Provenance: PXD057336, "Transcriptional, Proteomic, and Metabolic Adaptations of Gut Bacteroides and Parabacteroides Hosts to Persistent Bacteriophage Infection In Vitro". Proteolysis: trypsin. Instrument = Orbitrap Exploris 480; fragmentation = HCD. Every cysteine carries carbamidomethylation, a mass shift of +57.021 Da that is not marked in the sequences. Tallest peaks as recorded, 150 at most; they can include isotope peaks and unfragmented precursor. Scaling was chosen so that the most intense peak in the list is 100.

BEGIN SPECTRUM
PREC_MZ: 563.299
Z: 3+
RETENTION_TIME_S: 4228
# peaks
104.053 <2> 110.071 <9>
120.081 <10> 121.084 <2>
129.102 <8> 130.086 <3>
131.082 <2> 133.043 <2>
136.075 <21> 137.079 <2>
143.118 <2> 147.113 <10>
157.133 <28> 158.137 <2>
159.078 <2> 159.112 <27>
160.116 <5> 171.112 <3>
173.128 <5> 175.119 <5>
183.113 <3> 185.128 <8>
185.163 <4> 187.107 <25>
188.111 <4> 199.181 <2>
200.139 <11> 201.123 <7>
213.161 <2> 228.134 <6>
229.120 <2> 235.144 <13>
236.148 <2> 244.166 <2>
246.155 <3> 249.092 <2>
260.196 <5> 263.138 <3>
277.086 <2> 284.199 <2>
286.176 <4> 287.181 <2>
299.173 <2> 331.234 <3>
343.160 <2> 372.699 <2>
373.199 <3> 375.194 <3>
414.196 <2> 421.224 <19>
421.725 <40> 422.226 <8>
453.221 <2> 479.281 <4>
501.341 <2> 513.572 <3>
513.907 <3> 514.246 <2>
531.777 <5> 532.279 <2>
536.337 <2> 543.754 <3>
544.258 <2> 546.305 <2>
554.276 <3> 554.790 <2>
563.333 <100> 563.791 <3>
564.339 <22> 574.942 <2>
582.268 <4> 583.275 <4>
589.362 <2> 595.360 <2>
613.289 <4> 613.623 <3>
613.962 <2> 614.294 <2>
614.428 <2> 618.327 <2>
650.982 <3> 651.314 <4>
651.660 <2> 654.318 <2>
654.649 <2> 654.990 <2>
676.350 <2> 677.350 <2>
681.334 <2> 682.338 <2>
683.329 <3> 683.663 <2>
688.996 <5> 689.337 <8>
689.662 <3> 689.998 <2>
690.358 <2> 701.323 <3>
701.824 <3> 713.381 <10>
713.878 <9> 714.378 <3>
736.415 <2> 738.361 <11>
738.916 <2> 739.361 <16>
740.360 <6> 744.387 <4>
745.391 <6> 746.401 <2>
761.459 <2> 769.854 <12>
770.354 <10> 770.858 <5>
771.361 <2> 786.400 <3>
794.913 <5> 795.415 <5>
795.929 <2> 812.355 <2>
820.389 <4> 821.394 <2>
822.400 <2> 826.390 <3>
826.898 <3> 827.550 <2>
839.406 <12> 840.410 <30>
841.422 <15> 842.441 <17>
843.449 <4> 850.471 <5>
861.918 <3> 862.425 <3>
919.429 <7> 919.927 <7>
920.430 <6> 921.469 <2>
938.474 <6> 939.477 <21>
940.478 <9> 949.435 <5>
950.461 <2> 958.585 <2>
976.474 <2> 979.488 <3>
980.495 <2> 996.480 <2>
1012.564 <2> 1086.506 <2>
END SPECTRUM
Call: VYTDNHMNVIAVALK
Match confidence: very strong, 99%
Formula: C75H122N20O22S; Monoisotopic mass: 1686.8763 Da; Explained intensity: 14%; Bonds covered: 9 of 14; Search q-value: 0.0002; Measured neutral mass: 1686.875 Da; Stretches of unproven order: T3-H6, N8-V9, A11-V12
Peak identities:
104.053	imm. M
110.071	imm. H
129.102	y1-H2O
130.086	y1-NH3
136.075	imm. Y
137.079	imm. Y iso1
147.113	y1
235.144	a2
236.148	a2 iso1
260.196	y2
263.138	b2
331.234	y3
501.341	y5
614.428	y6
713.381	y13(2+)
713.878	y13(2+) iso1
714.378	y13(2+) iso2
786.400	y14-NH3(2+)
794.913	y14(2+)
795.415	y14(2+) iso1
827.550	y8
958.585	y9
Apparently also in the isolation window: SVVTGVEMFR (2+, m/z 562.79): y1 175.119, b2 187.107, b3 286.176, y4 582.268, y6 738.361, y7 839.406, y8 938.474, b9 950.461